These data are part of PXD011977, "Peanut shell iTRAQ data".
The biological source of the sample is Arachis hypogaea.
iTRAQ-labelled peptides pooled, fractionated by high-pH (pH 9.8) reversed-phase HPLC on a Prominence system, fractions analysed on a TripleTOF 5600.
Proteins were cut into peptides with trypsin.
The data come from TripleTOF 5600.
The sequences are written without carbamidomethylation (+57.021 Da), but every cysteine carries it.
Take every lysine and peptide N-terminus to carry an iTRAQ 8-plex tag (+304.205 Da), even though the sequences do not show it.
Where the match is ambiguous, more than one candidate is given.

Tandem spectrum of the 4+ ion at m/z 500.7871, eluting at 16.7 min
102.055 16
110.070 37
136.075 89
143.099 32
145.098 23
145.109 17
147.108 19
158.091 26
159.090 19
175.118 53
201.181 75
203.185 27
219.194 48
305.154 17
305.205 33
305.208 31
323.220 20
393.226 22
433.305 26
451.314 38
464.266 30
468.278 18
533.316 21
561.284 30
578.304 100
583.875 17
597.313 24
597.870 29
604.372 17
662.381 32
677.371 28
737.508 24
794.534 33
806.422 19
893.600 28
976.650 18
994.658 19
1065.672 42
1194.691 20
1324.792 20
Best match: KGVTAEEVNAAFR (very strong)
Chemical formula: C74[13C]14H146N24[15N]2O26
Theoretical neutral mass: 1999.1312 Da
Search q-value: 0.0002
Measured neutral mass: 1999.119 Da
Residues the ladder does not order: A11-F12
Peaks accounted for: 578.304 -> y5, 175.118 -> y1, 1065.672 -> b5, 794.534 -> b2, 662.381 -> b7++, 464.266 -> y4, 561.284 -> y5-NH3, 597.870 -> b6++, 893.600 -> b3, 677.371 -> y6, 158.091 -> y1-NH3, 737.508 -> b1, 393.226 -> y3, 806.422 -> y7, 994.658 -> b4, 976.650 -> b4-H2O, 102.055 -> imm(E)